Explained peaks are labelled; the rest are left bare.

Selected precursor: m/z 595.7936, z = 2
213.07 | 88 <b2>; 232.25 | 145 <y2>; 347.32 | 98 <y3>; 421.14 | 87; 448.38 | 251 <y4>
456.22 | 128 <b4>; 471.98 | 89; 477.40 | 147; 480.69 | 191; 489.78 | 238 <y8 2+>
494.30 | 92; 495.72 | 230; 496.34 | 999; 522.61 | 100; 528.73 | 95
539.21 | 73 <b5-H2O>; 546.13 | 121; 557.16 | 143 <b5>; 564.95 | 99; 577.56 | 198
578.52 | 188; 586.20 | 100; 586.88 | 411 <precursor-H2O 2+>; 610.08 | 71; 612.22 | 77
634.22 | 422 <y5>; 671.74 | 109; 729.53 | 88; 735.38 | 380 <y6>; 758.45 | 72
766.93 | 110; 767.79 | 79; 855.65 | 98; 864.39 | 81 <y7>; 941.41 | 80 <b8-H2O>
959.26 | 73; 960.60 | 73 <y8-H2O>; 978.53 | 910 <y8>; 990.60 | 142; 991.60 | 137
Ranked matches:
1) VLNETWTDGR (99%)
Mods: none | Theoretical neutral mass: 1189.5728 Da | Explained intensity: 48% | Cleavages seen: 7 of 9 | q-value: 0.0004 | Protein match: Os08g0440100 protein (Os08g0440100, Q0J5F0) | Protein positions: 48-57 | Species: Oryza sativa

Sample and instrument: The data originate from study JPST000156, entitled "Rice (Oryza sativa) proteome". The sample derives from Oryza sativa. Sample conditions: material: undifferentiated cultured cells; extract: tryptic digest. Digestion protease: trypsin. The data come from LTQ Orbitrap. Fragment tolerance: 0.5 m/z.